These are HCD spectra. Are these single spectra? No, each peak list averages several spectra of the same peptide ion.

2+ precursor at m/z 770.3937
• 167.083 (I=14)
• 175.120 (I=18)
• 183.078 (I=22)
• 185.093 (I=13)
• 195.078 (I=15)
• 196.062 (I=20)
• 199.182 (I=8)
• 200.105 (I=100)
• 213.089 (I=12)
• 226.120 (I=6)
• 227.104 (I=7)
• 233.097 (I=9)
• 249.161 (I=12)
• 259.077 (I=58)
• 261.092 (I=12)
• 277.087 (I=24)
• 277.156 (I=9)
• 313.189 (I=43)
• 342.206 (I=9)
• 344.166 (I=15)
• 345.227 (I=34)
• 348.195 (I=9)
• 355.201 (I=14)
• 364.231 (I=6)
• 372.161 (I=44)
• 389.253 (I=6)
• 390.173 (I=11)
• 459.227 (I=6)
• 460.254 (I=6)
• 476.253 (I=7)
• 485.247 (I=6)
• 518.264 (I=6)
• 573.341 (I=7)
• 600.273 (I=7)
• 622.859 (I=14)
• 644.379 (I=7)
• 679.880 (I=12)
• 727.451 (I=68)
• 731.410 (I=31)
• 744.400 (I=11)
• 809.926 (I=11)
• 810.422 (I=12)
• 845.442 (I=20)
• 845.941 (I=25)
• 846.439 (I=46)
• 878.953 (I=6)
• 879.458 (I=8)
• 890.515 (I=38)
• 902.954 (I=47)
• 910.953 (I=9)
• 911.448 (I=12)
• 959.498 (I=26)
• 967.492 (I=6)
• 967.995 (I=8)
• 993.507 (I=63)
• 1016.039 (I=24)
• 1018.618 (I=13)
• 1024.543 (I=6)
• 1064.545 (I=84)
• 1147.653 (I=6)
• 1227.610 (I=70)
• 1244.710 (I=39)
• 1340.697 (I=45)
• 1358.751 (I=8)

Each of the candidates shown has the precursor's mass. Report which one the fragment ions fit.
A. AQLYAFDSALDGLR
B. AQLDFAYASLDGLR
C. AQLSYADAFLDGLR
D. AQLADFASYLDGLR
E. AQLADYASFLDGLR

Result: A, AQLYAFDSALDGLR.

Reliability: near certain
Labelled peaks: y1 = 175.120, b2-17 = 183.078, b2 = 200.105, internal-LY-28 = 249.161, internal-LY = 277.156, b3 = 313.189, y3 = 345.227, internal-LYA = 348.195, b4-17 = 459.227, y4 = 460.254, b4 = 476.253, y5 = 573.341, y6 = 644.379, y7 = 731.410, y8 = 846.439, y9 = 993.507, y10 = 1064.545, y11 = 1227.610, y12 = 1340.697